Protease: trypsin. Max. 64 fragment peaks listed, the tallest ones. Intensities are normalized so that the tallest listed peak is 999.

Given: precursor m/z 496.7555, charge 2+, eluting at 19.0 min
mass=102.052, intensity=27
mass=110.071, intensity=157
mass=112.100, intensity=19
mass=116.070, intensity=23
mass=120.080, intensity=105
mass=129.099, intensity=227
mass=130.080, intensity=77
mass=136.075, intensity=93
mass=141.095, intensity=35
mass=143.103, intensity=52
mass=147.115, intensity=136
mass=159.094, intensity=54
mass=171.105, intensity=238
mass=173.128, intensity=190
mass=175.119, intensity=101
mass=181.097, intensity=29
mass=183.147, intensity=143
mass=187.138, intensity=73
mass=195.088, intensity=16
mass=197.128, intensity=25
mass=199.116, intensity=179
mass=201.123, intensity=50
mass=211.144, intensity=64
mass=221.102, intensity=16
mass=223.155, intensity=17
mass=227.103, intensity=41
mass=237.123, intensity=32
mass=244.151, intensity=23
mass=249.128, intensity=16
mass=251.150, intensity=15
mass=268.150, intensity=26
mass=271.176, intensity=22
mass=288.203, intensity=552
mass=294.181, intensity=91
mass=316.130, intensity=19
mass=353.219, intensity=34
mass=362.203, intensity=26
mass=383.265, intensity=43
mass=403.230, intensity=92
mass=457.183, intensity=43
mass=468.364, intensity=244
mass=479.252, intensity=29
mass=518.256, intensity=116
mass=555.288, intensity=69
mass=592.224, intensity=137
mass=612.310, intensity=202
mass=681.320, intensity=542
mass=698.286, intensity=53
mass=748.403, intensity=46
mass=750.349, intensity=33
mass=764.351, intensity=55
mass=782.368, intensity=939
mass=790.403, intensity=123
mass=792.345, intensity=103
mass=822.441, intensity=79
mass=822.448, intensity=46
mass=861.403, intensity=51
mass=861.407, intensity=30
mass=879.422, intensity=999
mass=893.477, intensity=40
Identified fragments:
y1	175.119
y2	288.203
y3	403.230
y4	518.256
y5	681.320
y6	782.368
y7	879.422
b2	211.144
y2-NH3	271.176
y6-H2O	764.351
y7-H2O	861.407
b3-H2O	294.181
a2	183.147
int(PTYDD)	592.224
Y immonium	136.075
Call: IPTYDDLR (confidence 0.99)
Formula: C44H69N11O15
Share of listed intensity explained: 56%
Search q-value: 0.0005
Measured neutral mass: 991.496 Da